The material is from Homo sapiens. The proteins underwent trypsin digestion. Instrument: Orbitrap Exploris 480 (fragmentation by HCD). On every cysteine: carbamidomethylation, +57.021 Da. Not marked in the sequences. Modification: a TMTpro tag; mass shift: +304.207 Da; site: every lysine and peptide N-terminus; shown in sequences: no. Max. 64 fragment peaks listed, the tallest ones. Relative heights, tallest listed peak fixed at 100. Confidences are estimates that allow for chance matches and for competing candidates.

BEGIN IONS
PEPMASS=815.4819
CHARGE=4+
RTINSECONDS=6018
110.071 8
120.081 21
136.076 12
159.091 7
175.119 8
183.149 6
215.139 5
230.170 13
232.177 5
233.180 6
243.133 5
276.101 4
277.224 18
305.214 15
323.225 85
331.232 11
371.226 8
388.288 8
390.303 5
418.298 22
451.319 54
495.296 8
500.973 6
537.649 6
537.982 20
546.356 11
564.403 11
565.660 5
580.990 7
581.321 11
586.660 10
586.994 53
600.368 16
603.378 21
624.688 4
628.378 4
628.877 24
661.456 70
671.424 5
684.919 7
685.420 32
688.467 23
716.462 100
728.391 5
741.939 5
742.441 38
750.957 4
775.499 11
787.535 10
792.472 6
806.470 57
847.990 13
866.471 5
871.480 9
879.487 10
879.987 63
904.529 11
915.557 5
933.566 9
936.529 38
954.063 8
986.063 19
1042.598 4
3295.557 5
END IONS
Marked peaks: 451.319 [y1], 564.403 [y2], 661.456 [y3], 331.232 [y3^2], 775.499 [y4], 933.566 [y6], 581.321 [y18^4], 600.368 [b5^2], 628.877 [b6^2], 685.420 [b7^2], 742.441 [b8^2], 806.470 [b9^2], 879.987 [b10^2], 936.529 [b11^2], 986.063 [b12^2], 1042.598 [b13^2], 915.557 [y6-H2O], 871.480 [b10-NH3^2], 215.139 [IE-CO internal], 243.133 [IE internal], 276.101 [QM(ox) internal], 120.081 [F immonium], 305.214 [cleaved tag]
Peptide candidates:
#1 KVTFN(deam)GLNQM(ox)IVIELGTNPLK (prob. 85%)
Calculated monoisotopic mass: 3257.8879 Da
Matched intensity: 48%
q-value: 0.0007
Source protein: Decorin (DCN, P07585)
Protein's organism: Homo sapiens
Observed mass: 3257.898 Da
Residues whose order the peaks leave open: K1-T3, F4-N5, E14-L15, G16-T17